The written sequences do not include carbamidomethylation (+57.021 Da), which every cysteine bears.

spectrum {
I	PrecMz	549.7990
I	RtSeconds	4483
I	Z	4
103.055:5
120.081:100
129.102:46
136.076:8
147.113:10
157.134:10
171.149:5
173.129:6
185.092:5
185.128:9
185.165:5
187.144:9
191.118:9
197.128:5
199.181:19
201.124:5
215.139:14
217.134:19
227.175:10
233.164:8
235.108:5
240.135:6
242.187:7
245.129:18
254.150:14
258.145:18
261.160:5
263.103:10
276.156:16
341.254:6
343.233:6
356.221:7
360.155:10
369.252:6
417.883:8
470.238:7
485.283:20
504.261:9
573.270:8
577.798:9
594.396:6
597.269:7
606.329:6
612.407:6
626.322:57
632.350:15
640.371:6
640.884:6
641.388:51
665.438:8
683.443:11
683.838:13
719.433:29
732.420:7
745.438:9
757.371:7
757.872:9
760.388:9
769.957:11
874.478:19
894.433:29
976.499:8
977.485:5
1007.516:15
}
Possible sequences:
- LKVLGTAFDPFLGGKNFDEK (confident)
PTMs: none; Calculated mass: 2195.1627 Da; Mass error: +1.9 ppm; Share of listed intensity explained: 47%; Protein match: Heat shock protein 105 kDa (HSPH1, Q92598); Location: 220-239; Species: Homo sapiens; Observed mass: 2195.167 Da; Order not fixed by the main ion series: L1-K2, L4-T6, G13-D18
What each peak is:
imm. F: 120.081
y11²⁺: 626.322
y1-H2O: 129.102
y8: 894.433
y2-H2O: 258.145
y2: 276.156
y9: 1007.516
y12²⁺: 683.838
b7: 683.443
y1: 147.113
int FDP: 360.155
y13²⁺ isotope: 757.872
y9²⁺: 504.261
y10²⁺: 577.798
b7-H2O: 665.438
y11³⁺: 417.883
y13²⁺: 757.371
b2: 242.187
b6-H2O: 594.396
b3: 341.254
b6: 612.407

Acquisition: The sample comes from Homo sapiens. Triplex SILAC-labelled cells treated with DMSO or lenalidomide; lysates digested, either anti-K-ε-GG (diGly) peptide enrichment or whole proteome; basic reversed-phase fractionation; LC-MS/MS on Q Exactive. The proteins were cleaved with trypsin. The fragmentation method was HCD.